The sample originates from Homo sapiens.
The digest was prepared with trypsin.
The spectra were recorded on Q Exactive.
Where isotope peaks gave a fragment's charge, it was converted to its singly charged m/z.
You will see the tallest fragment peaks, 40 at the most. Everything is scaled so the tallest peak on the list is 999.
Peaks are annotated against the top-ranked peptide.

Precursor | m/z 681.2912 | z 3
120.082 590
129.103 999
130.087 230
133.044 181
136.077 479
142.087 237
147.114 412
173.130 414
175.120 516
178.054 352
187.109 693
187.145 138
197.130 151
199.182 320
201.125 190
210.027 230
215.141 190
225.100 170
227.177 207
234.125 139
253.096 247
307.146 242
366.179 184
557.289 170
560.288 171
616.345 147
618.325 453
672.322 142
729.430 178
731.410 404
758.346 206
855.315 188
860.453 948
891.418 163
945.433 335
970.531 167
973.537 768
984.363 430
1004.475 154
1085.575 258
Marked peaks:
y1 +K	147.11
y2 +C[Carbamidomethyl]	307.15
y4 +HL	557.29
y5 +D	672.32
y7 +C[Carbamidomethyl]L	945.43
b7	855.32
b8 +E	984.36
y1-NH3	130.09
a1	129.10
internal LDH	366.18
Imm-C(cam)	133.04
Shortlist:
- [Carbamidomethyl]-VDDHDSEEIC[Carbamidomethyl]LDHLC[Carbamidomethyl]K: 15%
- VDDH[Carbamidomethyl]DSEEIC[Carbamidomethyl]LDHLC[Carbamidomethyl]K: 15%
- anything else: 70%
Measured neutral mass: 2040.852 Da